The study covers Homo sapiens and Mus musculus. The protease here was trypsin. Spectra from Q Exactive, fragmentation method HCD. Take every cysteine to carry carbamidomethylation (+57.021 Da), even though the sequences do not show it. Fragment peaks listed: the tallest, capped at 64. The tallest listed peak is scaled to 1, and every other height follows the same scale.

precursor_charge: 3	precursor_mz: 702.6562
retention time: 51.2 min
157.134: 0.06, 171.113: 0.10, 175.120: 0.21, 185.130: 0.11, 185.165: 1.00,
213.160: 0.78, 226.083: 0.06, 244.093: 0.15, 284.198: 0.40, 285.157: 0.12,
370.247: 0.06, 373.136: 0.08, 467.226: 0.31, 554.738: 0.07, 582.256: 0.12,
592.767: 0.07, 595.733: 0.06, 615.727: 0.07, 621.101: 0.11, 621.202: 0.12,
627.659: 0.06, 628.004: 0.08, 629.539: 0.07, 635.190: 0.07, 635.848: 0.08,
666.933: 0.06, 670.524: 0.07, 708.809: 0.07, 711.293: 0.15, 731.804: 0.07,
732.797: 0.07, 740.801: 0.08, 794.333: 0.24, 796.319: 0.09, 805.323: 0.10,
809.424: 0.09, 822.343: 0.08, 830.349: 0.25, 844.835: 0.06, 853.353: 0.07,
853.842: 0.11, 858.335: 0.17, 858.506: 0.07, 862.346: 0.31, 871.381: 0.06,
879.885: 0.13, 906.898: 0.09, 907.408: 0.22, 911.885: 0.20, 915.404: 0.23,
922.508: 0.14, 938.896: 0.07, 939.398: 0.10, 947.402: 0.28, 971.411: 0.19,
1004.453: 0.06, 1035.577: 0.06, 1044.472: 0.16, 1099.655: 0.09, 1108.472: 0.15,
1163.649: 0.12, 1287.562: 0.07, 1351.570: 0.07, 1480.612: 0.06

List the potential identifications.
VLAVNQ[Deamidated]ENEHLM[Oxidation]EDYER
ID confidence: fairly high
Alternative assignments: VLAVN[Deamidated]QENEHLM[Oxidation]EDYER (very low)
Localization is not certain.

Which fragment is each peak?
157.134 (internal-LA-28) | 171.113 (internal-AV) | 175.120 (y1) | 185.130 (internal-LA) | 185.165 (a2) | 213.160 (b2) | 244.093 (internal-NQ[Deamidated]) | 284.198 (b3) | 285.157 (internal-AVN) | 373.136 (internal-NQ[Deamidated]E) | 467.226 (y3) | 554.738 (y8^2) | 582.256 (y4) | 708.809 (y11-64^2) | 711.293 (y5) | 731.804 (y11-18^2) | 740.801 (y11^2) | 794.333 (y6-64) | 796.319 (y12-18^2) | 805.323 (y12^2) | 830.349 (y13-64^2) | 853.353 (y13-18^2) | 853.842 (y13-17^2) | 858.335 (y6) | 862.346 (y13^2) | 879.885 (y14-64^2) | 911.885 (y14^2) | 915.404 (y15-64^2) | 938.896 (y15-17^2) | 939.398 (y15-17^2 isotope) | 947.402 (y15^2) | 971.411 (y7) | 1044.472 (y8-64) | 1108.472 (y8) | 1287.562 (y10-64) | 1351.570 (y10) | 1480.612 (y11)

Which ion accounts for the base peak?
m/z 185.165 = a2; the first 2 residues (VL), charge 1+, minus CO.

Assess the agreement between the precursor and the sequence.
The calculated m/z equals 702.6530; accordingly, the error equals +4.6 ppm.

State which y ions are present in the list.
y1, y3, y4, y5, y6, y7, y8, y10, y11, y12, y13, y14 and y15.

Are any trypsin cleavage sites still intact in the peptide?
It has none.